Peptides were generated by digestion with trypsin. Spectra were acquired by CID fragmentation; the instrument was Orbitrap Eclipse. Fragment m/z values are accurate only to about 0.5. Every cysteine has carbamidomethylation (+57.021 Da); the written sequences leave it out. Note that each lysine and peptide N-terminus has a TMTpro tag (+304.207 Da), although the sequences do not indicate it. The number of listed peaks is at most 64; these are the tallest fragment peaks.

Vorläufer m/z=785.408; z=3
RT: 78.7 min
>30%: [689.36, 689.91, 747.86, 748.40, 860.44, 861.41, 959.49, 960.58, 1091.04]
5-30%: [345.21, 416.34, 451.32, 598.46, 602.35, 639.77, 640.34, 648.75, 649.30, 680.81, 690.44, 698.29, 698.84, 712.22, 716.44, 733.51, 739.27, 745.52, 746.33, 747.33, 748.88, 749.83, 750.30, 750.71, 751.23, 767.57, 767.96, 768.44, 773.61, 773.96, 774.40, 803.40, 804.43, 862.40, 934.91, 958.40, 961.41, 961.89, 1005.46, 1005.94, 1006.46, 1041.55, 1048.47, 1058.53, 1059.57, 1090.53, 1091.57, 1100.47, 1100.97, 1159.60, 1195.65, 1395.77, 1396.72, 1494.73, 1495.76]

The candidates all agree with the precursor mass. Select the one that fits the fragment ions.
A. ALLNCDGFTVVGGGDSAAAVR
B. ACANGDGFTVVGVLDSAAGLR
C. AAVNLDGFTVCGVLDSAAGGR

Chosen: A (ALLNCDGFTVVGGGDSAAAVR). Matched b and y ions stand at 15 for A, 6 for B and 4 for C.

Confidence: 99%
Identified fragments: 345.21 -> y3, 416.34 -> y4, 689.36 -> y7, 803.40 -> y9, 860.44 -> y10, 959.49 -> y11, 1058.53 -> y12, 1159.60 -> y13, 602.35 -> b3, 716.44 -> b4, 1048.47 -> b7, 1195.65 -> b8, 1395.77 -> b10, 698.84 -> b10++, 1494.73 -> b11, 748.40 -> b11++, 934.91 -> b16++, 1005.94 -> b18++, 1091.04 -> b20++, 767.57 -> b12-H2O++, 804.43 -> y9 13C, 861.41 -> y10 13C, 960.58 -> y11 13C, 1059.57 -> y12 13C